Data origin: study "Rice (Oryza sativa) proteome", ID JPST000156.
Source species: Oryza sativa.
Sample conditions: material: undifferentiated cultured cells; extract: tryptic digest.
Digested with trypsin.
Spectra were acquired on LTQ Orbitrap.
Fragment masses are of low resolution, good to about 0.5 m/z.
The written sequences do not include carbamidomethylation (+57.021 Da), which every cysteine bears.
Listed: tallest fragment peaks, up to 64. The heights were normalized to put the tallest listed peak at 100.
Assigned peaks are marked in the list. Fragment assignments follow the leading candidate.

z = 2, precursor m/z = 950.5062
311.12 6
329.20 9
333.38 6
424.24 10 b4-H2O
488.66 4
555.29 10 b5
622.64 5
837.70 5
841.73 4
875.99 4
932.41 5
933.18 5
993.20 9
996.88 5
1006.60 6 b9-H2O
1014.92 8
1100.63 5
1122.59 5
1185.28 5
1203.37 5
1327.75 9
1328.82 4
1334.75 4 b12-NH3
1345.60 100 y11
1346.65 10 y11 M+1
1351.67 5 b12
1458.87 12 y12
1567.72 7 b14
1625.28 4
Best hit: ISIQLPQDETLLTDWK
Confidence in the match: 90%
Other candidates: none in contention
Elemental formula: C86H138N20O28
Calculated monoisotopic mass: 1898.9989 Da
Mass error: -0.6 ppm
Intensity explained: 60%
Cleavages seen: 4 of 15
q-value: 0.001